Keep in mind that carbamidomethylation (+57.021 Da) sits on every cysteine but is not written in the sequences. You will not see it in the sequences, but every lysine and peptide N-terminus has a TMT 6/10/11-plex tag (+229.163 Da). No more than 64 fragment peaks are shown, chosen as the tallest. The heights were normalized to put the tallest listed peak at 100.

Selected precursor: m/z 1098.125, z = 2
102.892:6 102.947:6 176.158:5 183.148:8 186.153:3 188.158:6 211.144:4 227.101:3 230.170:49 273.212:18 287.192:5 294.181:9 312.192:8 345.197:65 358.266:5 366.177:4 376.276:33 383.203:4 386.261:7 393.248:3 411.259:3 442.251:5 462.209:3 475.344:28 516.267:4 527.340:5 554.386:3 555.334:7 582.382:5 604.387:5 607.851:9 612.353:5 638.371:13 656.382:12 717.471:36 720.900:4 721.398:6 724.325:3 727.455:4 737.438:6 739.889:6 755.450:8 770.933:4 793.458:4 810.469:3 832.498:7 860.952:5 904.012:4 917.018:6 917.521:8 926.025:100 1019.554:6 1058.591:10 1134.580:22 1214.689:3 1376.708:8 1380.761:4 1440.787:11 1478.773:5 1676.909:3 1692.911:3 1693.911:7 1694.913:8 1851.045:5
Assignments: y1 at 376.276, y2 at 475.344, y3 at 604.387, y4 at 717.471, y5 at 832.498, y7 at 1058.591, y8 at 1214.689, y8²⁺ at 607.851, y10 at 1440.787, y10²⁺ at 720.900, y14 at 1851.045, y14²⁺ at 926.025, b1 at 345.197, b2 at 442.251, b3 at 555.334, b4 at 656.382, b5 at 755.450, b11 at 1478.773, b11²⁺ at 739.889, b13²⁺ at 860.952, y1-H2O at 358.266, y14-H2O²⁺ at 917.018, b4-H2O at 638.371, b5-H2O at 737.438, a3 at 527.340, a5 at 727.455, PI-CO internal at 183.148, PI internal at 211.144, PE internal at 227.101, PIT-H2O internal at 294.181, PIT internal at 312.192, PER internal at 383.203, PITV internal at 411.259, PERPED internal at 724.325, cleaved tag at 230.170, y10²⁺ 13C at 721.398, y14-H2O²⁺ 13C at 917.521
Hits:
1) DPITVPERPEDLEVK - 0.99
Mods: only the fixed ones; Molecular formula: C92[13C]8H165N21[15N]2O31; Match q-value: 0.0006; Protein match: Titin (Ttn, A2ASS6); Protein positions: 18501-18515; Protein's organism: Mus musculus; Order taken from the database: P6-E7, P9-E10

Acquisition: Sample organism: Mus musculus. The sample: strain: C57BL/6 background; material: tibialis anterior muscle; health: mixed: healthy and Duchenne muscular dystrophy models; time: 16 weeks of age; multiplexed genotypes: wild type, mdx, mdx52 (3 mice each); fraction: IEF fraction 24. Proteolytic enzyme: trypsin. MS2 spectra: HCD, acquired on Q Exactive.